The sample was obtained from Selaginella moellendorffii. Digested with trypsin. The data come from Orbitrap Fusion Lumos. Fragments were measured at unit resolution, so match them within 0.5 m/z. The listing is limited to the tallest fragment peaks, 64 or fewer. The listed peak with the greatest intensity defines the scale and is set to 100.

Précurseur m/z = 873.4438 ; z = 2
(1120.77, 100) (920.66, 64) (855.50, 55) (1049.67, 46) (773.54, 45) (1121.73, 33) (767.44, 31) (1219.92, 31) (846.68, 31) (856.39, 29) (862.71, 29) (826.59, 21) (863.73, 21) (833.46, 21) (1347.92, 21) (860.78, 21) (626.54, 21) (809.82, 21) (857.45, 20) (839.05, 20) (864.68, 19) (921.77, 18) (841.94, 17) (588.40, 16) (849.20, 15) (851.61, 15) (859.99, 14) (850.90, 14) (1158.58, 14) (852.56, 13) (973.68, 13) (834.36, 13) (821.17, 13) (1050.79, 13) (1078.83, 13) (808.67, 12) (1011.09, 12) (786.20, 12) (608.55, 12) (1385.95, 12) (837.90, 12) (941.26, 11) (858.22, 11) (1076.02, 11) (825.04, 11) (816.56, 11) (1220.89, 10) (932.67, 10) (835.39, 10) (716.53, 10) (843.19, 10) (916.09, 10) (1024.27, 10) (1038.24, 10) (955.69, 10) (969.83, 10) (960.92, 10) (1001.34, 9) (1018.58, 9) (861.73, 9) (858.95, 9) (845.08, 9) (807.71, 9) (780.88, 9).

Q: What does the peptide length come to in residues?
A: Its length is 17 residues.

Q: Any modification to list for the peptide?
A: No, none to report.

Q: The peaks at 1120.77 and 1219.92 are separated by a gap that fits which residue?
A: For a gap of 99.15, the match is valine (V), with residue mass 99.07.

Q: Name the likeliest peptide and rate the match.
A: LVGEGAVAEFGQVQDAR, firm, 99%

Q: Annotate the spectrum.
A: y5 at 588.40; y6 at 716.53; y7 at 773.54; y8 at 920.66; y9 at 1049.67; y10 at 1120.77; y11 at 1219.92; y13 at 1347.92; y15(2+) at 767.44; b7 at 626.54; b9 at 826.59; b10 at 973.68; b14 at 1385.95; b7-18 at 608.55; b10-18 at 955.69; y8 M+1 at 921.77; y9 M+1 at 1050.79; y10 M+1 at 1121.73; y11 M+1 at 1220.89